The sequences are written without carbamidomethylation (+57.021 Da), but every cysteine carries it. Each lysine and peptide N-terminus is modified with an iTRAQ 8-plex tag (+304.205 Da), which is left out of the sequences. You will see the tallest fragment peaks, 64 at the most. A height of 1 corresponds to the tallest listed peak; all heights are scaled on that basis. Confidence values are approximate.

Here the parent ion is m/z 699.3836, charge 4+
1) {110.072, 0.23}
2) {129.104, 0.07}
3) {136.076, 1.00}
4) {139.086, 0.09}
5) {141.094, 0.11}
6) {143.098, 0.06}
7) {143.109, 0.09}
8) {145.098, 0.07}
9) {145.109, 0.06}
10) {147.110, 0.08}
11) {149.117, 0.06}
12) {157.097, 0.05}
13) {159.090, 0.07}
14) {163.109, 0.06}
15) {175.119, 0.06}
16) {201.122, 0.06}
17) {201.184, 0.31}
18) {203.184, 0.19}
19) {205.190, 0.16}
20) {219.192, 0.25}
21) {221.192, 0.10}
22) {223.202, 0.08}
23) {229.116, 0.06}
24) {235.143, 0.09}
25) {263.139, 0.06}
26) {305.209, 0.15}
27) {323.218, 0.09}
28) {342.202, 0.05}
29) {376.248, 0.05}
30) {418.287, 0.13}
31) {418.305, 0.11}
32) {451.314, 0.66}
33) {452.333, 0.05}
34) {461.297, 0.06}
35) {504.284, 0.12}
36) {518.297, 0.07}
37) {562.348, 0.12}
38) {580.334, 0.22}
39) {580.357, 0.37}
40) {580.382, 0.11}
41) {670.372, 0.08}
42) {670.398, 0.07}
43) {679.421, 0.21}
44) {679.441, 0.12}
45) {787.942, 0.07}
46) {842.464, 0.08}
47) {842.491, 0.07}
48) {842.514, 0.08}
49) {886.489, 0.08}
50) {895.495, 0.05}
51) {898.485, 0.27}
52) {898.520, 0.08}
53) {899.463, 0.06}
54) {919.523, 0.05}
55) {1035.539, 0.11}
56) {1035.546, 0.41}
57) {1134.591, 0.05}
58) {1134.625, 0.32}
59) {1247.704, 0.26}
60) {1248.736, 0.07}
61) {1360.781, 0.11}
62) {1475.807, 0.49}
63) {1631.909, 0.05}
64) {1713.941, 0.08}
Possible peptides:
- LHDVEHVLIDVGTGYYVEK, probability 99%
Modified residues: only the fixed ones
Elemental formula: C114[13C]14H200N30[15N]2O37
Calculated monoisotopic mass: 2793.5163 Da
Mass error: -3.9 ppm
Explained intensity: 60%
Cleavages seen: 15 of 18
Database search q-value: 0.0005
Protein: Prefoldin subunit 5 (PFDN5, A0ABI7ZA29)
Neutral mass: 2793.505 Da
Interpreted peaks: imm Y 136.076, y1+ 451.314, b10+ 1475.807, b6+ 1035.546, y2+ 580.357, b7+ 1134.625, b5+ 898.485, b8+ 1247.704, imm H 110.072, y3+ 679.421, whole tag 305.209, y2-H2O+ 562.348, b9+ 1360.781, b1+ 418.305, int(YV-CO) 235.143, b3+ 670.372, b14-H2O++ 886.489, b11++ 787.942, y4+ 842.491, int(VE) 229.116, int(VE-CO) 201.122, int(YV) 263.139, b14++ 895.495, int(VG) 157.097, b12+ 1631.909, int(LID) 342.202

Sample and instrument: Species sampled: Felis catus. Sample details: time: 7 days post-infection. The digesting enzyme was trypsin. Mass spectrometer used: TripleTOF 5600.